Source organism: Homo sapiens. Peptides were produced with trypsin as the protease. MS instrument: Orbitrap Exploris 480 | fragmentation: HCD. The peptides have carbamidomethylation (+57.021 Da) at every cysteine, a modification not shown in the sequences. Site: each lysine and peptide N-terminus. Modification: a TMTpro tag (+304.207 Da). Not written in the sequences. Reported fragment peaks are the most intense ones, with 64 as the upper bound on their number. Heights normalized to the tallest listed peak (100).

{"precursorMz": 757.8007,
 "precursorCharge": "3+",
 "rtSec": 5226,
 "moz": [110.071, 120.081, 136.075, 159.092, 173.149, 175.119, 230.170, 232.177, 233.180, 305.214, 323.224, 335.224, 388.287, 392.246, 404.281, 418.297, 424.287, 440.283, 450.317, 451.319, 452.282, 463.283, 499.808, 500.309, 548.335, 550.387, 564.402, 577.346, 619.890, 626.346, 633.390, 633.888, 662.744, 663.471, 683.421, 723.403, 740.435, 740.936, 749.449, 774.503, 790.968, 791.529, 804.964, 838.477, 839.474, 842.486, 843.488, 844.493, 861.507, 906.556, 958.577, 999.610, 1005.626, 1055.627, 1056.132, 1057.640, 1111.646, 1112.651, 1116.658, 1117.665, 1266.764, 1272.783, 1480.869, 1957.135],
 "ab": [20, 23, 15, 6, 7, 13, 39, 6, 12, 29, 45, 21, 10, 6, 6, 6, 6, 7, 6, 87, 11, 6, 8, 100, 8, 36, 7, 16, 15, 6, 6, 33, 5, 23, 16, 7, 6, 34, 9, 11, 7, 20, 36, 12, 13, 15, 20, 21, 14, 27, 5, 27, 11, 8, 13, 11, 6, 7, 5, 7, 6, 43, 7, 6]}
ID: FKDPGLVDQLVK
Conf.: 99%
Alternatives: -
Molecular formula: C87[13C]21H178N18[15N]6O27; Calculated monoisotopic mass: 2270.3820 Da; Cleavages seen: 9 of 11; Source protein: Serine--tRNA ligase, cytoplasmic (SARS1, P49591); Residues: 27-38; Organism: Homo sapiens; Measured neutral mass: 2270.380 Da; Stretches of unproven order: K2-D3, P4-G5
Peak assignments:
451.319	y1
550.387	y2
663.471	y3
791.529	y4
906.556	y5
1005.626	y6
1272.783	y9
452.282	b1
999.610	b3
500.309	b3²⁺
577.346	b5²⁺
1266.764	b6
633.888	b6²⁺
683.421	b7²⁺
1480.869	b8
740.936	b8²⁺
804.964	b9²⁺
861.507	b10²⁺
774.503	y4-NH3
424.287	a1
548.335	int(KD)
120.081	Imm-F
305.214	intact tag